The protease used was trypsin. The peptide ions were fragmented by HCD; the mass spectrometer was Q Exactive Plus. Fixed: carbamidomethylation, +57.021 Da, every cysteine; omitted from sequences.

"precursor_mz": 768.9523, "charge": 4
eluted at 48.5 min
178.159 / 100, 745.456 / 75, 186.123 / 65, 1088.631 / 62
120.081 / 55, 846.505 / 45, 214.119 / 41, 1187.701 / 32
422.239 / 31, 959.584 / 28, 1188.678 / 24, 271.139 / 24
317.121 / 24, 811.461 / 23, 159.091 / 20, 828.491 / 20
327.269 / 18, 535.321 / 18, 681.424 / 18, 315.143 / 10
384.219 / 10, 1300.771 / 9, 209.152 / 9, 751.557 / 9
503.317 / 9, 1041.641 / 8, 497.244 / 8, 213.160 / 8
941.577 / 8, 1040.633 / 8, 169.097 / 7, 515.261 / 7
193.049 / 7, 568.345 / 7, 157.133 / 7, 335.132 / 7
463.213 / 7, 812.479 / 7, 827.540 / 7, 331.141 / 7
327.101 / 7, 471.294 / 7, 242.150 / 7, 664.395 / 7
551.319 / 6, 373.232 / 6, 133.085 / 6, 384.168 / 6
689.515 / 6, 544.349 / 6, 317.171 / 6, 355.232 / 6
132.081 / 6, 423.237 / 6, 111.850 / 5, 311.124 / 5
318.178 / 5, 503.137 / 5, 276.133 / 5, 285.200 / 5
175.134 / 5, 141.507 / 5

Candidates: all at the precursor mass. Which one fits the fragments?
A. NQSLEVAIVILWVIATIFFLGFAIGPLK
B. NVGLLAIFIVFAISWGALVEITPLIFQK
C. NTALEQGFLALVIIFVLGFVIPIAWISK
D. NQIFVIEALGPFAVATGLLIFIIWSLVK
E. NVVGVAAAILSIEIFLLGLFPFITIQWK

Answer: B, NVGLLAIFIVFAISWGALVEITPLIFQK. The b and y ions that match come to 2 for A, 17 for B, 0 for C, 3 for D and 1 for E.

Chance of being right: 99%
Explained peaks:
422.239 → y(3)
535.321 → y(4)
745.456 → y(6)
373.232 → y(6)++
846.505 → y(7)
959.584 → y(8)
1088.631 → y(9)
1300.771 → y(11)
214.119 → b(2)
271.139 → b(3)
384.219 → b(4)
568.345 → b(6)
681.424 → b(7)
828.491 → b(8)
941.577 → b(9)
1040.633 → b(10)
1187.701 → b(11)
471.294 → y(8)-H2O++
551.319 → b(6)-NH3
664.395 → b(7)-NH3
811.461 → b(8)-NH3
186.123 → a(2)
213.160 → int. IV
242.150 → int. GAL
276.133 → int. FQ
315.143 → int. WGA
318.178 → int. VFA
331.141 → int. SWG
355.232 → int. GLLA
120.081 → F immonium
159.091 → W immonium
1041.641 → b(10) iso1